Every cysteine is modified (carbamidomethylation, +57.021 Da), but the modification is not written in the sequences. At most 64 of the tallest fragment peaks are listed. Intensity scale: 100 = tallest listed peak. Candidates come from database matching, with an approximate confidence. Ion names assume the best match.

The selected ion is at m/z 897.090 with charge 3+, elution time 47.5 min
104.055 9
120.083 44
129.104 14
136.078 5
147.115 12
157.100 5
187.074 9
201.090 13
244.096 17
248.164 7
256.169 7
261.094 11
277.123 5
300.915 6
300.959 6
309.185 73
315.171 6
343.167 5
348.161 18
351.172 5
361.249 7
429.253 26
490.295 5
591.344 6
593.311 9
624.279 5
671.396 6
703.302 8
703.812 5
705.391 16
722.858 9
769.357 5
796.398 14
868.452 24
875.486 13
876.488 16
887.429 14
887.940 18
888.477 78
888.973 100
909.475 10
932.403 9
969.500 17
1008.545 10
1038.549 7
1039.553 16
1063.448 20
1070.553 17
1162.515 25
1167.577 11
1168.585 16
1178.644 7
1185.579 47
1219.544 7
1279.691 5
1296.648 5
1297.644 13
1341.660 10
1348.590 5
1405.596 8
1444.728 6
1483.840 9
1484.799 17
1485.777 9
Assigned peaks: 1185.579 [y10]; 1162.515 [b10]; 868.452 [y7]; 1063.448 [b9]; 244.096 [internal GEG]; 1070.553 [y9]; 969.500 [y8]; 1168.585 [y10-H2O isotope]; 705.391 [y6]; 129.104 [y1-H2O]; 147.115 [y1]; 1167.577 [y10-H2O]; 261.094 [b2]; 1341.660 [y12]; 932.403 [b8]; 104.055 [imm M]; 1405.596 [b13]; 703.302 [b13++]; 1219.544 [b11]; 361.249 [y3]; 248.164 [y2]; 591.344 [y5]; 136.078 [imm Y]; 343.167 [internal VGEG]; 1348.590 [b12]; 490.295 [y4]
Peptide call: MELNGHSYMVGEGVDTTYNTELTK (high)
Chemical formula: C114H177N29O42S2
Calculated mass: 2688.2047 Da
Share of listed intensity explained: 35%
Bonds covered: 17 of 23
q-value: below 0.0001
Taxon: Carnobacterium divergens
Precursor neutral mass: 2688.248 Da
Residues whose order the peaks leave open: M1-E2, L3-Y8
Likely interfering peptide: QPAAFTGIVGMKPTYGR (2+, m/z 897.49): 593.311 [y5]; 909.475 [y8]; 1008.545 [y9]; 1178.644 [y11]

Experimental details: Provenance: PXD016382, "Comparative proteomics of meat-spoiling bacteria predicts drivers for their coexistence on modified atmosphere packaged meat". Proteins were proteolysed with trypsin. Fragmentation: HCD; instrument: Q Exactive HF-X.